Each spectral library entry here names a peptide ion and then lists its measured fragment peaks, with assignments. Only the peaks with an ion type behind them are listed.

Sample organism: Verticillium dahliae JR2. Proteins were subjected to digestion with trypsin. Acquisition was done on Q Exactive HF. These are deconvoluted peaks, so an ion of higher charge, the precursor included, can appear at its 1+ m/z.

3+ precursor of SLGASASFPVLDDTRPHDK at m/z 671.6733
147.113 30 y(1)
159.077 37 int(AS)
169.134 65 int(PV-CO)
173.129 732 a(2)
197.129 68 int(PV)
198.088 37 int(GAS-H2O)
201.124 189 b(2)
216.098 42 int(GAS)
228.097 35 int(SAS-H2O)
246.108 33 int(SAS)
258.145 235 b(3)
398.202 32 b(5)-H2O
496.252 63 y(4)
540.268 43 int(PVLDD)
753.402 174 y(6)
868.426 69 y(7)
983.453 144 y(8)
1096.537 170 y(9)
1195.617 67 y(10)
1274.646 80 y(11)-H2O
1292.660 999 y(11)
1439.727 195 y(12)
1526.759 138 y(13)
1597.801 93 y(14)
1684.827 143 y(15)
1812.886 227 y(17)
Certainty: 99%

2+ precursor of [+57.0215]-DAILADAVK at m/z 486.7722
72.081 112 imm. V
86.097 509 imm. L/I
88.040 93 imm. D
129.103 113 y(1)-H2O
145.061 251 a(1)
147.113 147 y(1)
173.056 83 b(1)
216.098 999 a(2)
244.093 651 b(2)
246.181 80 y(2)
300.155 82 int(LAD)
317.218 96 y(3)
357.176 123 b(3)
371.192 181 int(LADA)
432.245 76 y(4)
503.284 226 y(5)
616.366 446 y(6)
729.453 356 y(7)
Certainty: 85%
Other contenders: D[+57.0215]AILADAVK (5%)

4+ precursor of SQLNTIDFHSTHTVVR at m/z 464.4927
175.119 398 y(1)
216.098 847 b(2)
474.302 371 y(4)
611.357 136 y(5)
799.442 927 y(7)
936.499 644 y(8)
1083.565 399 y(9)
1198.590 999 y(10)
1311.682 357 y(11)
Certainty: 99%